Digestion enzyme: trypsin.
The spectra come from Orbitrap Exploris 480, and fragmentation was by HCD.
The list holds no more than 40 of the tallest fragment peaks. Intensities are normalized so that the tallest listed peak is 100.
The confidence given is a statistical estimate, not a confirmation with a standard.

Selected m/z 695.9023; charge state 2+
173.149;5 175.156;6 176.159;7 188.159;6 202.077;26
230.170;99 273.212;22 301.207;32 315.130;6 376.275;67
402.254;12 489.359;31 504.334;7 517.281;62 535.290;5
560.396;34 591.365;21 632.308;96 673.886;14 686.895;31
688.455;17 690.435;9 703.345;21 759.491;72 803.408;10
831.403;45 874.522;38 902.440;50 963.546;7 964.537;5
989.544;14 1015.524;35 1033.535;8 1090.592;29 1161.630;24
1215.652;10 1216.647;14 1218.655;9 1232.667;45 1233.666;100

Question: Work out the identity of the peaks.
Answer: 376.275 y1; 489.359 y2; 560.396 y3; 688.455 y4; 759.491 y5; 874.522 y6; 989.544 y7; 1090.592 y8; 301.207 b1; 402.254 b2; 517.281 b3; 632.308 b4; 703.345 b5; 831.403 b6; 902.440 b7; 1015.524 b8; 273.212 a1; 803.408 a6; 686.895 prec-H2O++; 315.130 internal N[Deamidated]AQ; 230.170 whole tag

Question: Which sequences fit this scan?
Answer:
#1 [TMT6plex]-ATDN[Deamidated]AQALK[TMT6plex] (0.99)

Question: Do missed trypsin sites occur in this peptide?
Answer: No missed cleavages.

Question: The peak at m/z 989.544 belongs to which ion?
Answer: m/z 989.544 is due to y7, that is, the last 7 residues (DNAQALK), charge 1+.

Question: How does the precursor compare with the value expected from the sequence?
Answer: Calculation gives m/z 695.9007, hence an error of +2.2 ppm.